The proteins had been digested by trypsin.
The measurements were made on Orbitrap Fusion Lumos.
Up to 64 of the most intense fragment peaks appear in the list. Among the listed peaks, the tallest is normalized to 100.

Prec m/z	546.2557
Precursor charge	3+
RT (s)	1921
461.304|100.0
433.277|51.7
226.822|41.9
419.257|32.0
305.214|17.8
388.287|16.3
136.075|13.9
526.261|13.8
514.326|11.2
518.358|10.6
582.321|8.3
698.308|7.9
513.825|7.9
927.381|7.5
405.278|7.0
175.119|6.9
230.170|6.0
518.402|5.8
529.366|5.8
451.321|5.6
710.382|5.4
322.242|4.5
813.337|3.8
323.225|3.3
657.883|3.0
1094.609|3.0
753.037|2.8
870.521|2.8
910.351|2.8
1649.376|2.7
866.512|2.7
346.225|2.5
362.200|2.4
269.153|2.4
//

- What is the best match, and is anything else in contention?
  1. [+304.2071]-NYQNDGDSTYR 99%

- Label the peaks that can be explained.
  136.075 immonium Y
175.119 y1
305.214 tag ion
419.257 b1
526.261 y4
582.321 b2
698.308 y6
710.382 b3
813.337 y7
910.351 y8-NH3
927.381 y8

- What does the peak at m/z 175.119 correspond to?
  m/z: 175.119 | Ion: y1 | Description: the last residue (R), charge 1+

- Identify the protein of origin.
  succinate dehydrogenase (sdhA, Q6MRQ0), residues 87 to 97.

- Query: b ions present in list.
  b1, b2 and b3.

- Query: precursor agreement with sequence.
  m/z (calc) = 546.2556; error = +0.2 ppm.